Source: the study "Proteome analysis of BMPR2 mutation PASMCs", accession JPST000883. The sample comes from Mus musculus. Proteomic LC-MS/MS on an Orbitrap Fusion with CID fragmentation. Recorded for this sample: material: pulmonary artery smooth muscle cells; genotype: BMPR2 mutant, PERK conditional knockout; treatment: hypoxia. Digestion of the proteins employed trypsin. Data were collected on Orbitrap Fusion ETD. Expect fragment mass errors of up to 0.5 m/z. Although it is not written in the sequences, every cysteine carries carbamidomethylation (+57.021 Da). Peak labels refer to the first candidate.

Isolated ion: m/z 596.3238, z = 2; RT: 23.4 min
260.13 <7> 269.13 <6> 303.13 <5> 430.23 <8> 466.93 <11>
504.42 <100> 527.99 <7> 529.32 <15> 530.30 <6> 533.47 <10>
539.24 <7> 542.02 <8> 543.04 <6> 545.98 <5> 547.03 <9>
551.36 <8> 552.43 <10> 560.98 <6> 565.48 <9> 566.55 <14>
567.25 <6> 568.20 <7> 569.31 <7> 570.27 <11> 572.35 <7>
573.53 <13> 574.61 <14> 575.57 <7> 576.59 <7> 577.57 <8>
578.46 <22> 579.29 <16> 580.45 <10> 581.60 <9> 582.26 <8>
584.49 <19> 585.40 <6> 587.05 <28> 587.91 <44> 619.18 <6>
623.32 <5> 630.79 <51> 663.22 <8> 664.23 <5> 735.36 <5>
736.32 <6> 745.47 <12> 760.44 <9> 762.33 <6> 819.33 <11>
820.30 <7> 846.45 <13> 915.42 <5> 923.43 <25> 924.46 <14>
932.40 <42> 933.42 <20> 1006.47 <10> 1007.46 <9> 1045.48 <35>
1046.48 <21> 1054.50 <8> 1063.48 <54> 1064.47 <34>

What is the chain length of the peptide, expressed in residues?
11 amino acid residues.

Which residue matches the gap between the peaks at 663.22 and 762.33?
Delta = 99.11; match: valine (V) (residue mass 99.07).

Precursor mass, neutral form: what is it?
1190.633 Da, the result of (m/z minus 1.00728) times 2.

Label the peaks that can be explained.
y2 260.13, y4 430.23, y5 529.32, y7 745.47, y8 846.45, y9 1006.47, y10 1063.48, b6 663.22, b7 762.33, b8 819.33, b9 932.40, b10 1045.48, b9-NH3 915.42, y5 13C 530.30, b8 13C 820.30, b9 13C 933.42, y10 13C 1064.47

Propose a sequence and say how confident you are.
KGCTSEVGLLK
Reliability: confident, 99%

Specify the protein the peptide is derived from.
Transmembrane protein 45A (Tmem45a, Q60774), residues 251 to 261.

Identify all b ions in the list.
b6, b7, b8, b9 and b10.

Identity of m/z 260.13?
Ion: y2. m/z: 260.13. Corresponds to the last 2 residues (LK), charge 1+.